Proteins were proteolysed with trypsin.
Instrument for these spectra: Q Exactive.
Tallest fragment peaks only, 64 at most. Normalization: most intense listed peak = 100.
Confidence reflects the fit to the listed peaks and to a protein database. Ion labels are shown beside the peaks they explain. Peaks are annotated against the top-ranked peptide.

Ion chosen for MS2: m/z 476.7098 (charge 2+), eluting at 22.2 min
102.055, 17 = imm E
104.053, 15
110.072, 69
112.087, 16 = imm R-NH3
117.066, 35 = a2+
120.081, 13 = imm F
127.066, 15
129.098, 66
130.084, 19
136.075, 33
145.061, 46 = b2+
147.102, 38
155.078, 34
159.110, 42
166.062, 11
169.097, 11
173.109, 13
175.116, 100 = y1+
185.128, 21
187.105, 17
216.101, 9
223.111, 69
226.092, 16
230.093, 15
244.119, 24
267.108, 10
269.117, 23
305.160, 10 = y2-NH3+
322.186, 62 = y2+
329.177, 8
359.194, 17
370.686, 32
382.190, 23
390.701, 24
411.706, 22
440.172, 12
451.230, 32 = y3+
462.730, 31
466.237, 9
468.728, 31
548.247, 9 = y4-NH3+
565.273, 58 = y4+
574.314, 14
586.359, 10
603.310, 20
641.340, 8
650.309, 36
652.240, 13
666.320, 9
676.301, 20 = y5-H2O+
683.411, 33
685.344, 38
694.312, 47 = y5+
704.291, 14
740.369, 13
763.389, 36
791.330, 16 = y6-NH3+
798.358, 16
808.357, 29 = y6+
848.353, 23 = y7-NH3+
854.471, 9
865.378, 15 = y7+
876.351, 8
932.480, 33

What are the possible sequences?
1. SGNENEFR (0.99)

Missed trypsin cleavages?
Missed cleavages: none.

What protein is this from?
Alpha-amylase (amy, Q98942), residues 88 to 95 (not unique: other genes encoding it, 1).

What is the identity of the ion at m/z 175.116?
Peak m/z 175.116 -> y1+: the last residue (R), charge 1+.

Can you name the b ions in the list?
b2.